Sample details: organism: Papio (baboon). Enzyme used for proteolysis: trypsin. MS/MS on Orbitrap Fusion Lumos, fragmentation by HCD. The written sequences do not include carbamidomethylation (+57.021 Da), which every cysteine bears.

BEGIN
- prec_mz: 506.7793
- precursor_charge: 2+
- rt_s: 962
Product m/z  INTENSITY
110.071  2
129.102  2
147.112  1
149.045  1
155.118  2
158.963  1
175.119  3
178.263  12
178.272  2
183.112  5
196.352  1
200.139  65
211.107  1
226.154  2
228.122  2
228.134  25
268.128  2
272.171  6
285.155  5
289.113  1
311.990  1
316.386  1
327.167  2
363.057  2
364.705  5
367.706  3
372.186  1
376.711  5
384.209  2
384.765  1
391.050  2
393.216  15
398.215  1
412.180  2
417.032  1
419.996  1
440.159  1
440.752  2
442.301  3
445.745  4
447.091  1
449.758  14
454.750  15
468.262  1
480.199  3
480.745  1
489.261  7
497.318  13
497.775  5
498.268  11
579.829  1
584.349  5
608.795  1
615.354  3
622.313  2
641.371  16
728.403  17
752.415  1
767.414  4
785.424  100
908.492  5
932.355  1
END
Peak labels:
175.119 → y1+
272.171 → y2+
497.318 → y4+
584.349 → y5+
641.371 → y6+
728.403 → y7+
364.705 → y7++
785.424 → y8+
393.216 → y8++
449.758 → y9++
228.134 → b2+
285.155 → b3+
372.186 → b4+
767.414 → y8-H2O+
384.209 → y8-H2O++
440.752 → y9-H2O++
211.107 → b2-NH3+
268.128 → b3-NH3+
412.180 → b5-NH3+
200.139 → a2+
497.775 → prec-H2O++
498.268 → prec-NH3++
226.154 → internal PK
289.113 → internal GSGS
What it could be:
  NLGSGSPKPR: high
PTMs: none
Chemical formula: C42H73N15O14
Monoisotopic mass: 1011.5461 Da
Precursor error: -2.1 ppm
Intensity explained: 76%
Backbone bonds with an ion: 8 of 9
Protein: Dihydropyrimidinase-related protein 2 (DPYSL2, A0A096NCY3)
Residues the ladder does not order: P7-K8